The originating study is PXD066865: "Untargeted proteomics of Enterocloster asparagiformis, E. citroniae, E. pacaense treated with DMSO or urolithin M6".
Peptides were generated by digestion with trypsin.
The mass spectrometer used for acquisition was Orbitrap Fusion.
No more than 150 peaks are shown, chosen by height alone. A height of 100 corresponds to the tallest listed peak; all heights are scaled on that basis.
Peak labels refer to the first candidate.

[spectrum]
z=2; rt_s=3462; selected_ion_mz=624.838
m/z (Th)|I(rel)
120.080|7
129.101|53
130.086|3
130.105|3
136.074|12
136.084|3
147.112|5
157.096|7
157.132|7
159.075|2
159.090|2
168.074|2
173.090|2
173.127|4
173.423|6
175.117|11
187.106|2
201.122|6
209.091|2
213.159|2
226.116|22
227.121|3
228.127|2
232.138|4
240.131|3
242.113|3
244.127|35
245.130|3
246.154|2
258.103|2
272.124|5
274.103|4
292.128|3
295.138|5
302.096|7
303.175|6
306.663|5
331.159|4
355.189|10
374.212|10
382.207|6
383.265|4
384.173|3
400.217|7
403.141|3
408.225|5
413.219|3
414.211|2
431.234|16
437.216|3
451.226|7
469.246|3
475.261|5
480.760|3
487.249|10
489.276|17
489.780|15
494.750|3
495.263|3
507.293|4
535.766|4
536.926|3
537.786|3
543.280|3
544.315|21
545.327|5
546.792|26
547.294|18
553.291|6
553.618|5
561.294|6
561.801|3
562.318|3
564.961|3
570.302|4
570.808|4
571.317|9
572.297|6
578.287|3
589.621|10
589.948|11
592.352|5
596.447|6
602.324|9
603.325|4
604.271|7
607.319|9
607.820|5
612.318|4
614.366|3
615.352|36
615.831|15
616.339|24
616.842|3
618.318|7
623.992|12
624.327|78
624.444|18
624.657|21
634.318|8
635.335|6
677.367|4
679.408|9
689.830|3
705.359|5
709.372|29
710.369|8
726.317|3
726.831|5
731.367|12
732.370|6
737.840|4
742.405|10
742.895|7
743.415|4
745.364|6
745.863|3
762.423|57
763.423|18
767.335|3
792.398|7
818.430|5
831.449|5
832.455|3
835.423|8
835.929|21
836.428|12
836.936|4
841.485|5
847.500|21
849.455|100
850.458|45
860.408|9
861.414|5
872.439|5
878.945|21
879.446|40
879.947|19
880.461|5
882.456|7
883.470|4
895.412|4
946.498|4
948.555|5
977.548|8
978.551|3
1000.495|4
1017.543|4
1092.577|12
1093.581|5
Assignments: 175.117 y1, 232.138 y2, 303.175 y3, 431.234 y4, 544.315 y5, 615.352 y6, 762.423 y7, 849.455 y8, 977.548 y9, 489.276 y9++, 1092.577 y10, 546.792 y10++, 157.096 b2, 272.124 b3, 400.217 b4, 487.249 b5, 634.318 b6, 705.359 b7, 818.430 b8, 946.498 b9, 1017.543 b10, 537.786 b11++, 414.211 y4-NH3, 831.449 y8-H2O, 480.760 y9-NH3++, 382.207 b4-H2O, 469.246 b5-H2O, 1000.495 b10-NH3, 129.101 a2, 244.127 a3, 615.831 p-H2O++, 331.159 DKS internal, 120.080 F immonium, 130.105 a2 13C, 245.130 a3 13C, 489.780 y9++ 13C, 547.294 y10++ 13C, 763.423 y7 13C, 832.455 y8-H2O 13C, 850.458 y8 13C, 978.551 y9 13C, 1093.581 y10 13C
First choice: GVDKSFAIQAGR, probability 99%
Calculated mass: 1247.6622 Da
Explained intensity: 44%
Cleavages seen: 10 of 11
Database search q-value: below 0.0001
Residues whose order the peaks leave open: G1-V2